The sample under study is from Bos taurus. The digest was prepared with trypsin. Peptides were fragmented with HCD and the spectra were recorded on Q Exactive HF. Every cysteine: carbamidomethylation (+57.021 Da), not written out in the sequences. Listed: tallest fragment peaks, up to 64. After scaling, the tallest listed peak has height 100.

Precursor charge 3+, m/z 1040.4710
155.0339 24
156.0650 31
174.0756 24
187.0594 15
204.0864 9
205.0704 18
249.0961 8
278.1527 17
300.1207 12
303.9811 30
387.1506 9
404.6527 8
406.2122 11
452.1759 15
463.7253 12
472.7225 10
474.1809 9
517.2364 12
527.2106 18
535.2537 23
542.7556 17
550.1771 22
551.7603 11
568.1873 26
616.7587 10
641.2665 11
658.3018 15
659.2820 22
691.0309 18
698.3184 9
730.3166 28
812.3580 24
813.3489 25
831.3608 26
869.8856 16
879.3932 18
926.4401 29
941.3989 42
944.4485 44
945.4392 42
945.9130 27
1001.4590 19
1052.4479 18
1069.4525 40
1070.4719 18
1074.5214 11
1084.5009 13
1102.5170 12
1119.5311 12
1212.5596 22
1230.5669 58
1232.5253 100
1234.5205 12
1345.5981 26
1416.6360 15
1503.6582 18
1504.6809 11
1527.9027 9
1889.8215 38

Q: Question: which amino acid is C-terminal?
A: Lysine (K).

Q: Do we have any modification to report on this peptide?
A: Negative.

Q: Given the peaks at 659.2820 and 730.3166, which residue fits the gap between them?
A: The interval measures 71.0346 and matches alanine (A), residue mass 71.0371.

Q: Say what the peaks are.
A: y2 +MK 278.1527; y3 +Q 406.2122; y4 +E 535.2537; y5 +Y 698.3184; y6 +N 812.3580; y7 +E 941.3989; y8 +Q 1069.4525; y9 +Y 1232.5253; y9(2+) 616.7587; y10 +I 1345.5981; y11 +A 1416.6360; y12 +S 1503.6582; y16 1889.8215; b6 659.2820; b7 +A 730.3166; b8 +T 831.3608; b9 +L 944.4485; b9(2+) 472.7225; b10 +G 1001.4590; b11 +T 1102.5170; b11(2+) 551.7603; b12 +Q 1230.5669; y4-H2O 517.2364; y8-NH3 1052.4479; b6-H2O 641.2665; b8-H2O 813.3489; b9-H2O 926.4401; b9-H2O(2+) 463.7253; b11-H2O 1084.5009; b11-H2O(2+) 542.7556; b12-H2O 1212.5596; b18-NH3(2+) 879.3932; a11 1074.5214; int. PDS 300.1207; int. PDSS 387.1506; int. PDSSS 474.1809

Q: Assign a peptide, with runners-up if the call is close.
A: YHGDSVATLGTQPDSSSAIYQENYEQMK
Confidence: confident, 99%
Next best: nothing close

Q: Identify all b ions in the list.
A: b6, b7, b8, b9, b10, b11 and b12.

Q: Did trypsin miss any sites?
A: Missed sites: 0.